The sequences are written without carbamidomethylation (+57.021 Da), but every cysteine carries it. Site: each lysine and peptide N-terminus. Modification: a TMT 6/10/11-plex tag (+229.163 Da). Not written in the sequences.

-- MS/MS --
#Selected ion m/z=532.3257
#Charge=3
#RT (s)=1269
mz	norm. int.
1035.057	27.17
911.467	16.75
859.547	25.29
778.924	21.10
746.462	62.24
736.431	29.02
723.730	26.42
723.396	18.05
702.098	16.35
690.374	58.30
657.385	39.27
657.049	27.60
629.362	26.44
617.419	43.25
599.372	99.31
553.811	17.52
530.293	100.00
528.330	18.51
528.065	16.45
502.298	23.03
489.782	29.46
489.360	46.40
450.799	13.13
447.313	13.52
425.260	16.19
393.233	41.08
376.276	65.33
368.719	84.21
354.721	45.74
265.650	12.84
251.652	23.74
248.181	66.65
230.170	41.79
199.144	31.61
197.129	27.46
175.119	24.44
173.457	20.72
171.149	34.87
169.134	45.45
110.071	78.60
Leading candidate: QLGAHLEQLK (confidence 0.99)
Mods: only the fixed ones; Formula: C66[13C]8H125N17[15N]2O19; Theoretical neutral mass: 1593.9608 Da; Backbone bonds with an ion: 7 of 9; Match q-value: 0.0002; Protein's organism: Homo sapiens; Observed mass: 1593.955 Da
Assignments: imm. H (110.071), intact tag (230.170), b5++ (368.719), y1+ (376.276), b6++ (425.260), y2+ (489.360), b7++ (489.782), b3+ (528.330), b8++ (553.811), b4+ (599.372), y3+ (617.419), b5+ (736.431), y4+ (746.462), y5+ (859.547)

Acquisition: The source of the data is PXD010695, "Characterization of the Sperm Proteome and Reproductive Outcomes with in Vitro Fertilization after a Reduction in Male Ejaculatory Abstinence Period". The origin of the sample is Homo sapiens. Sample details: material: sperm from semen; clinical group: normal. Proteolysis was carried out with trypsin. Instrument: Orbitrap Fusion, HCD.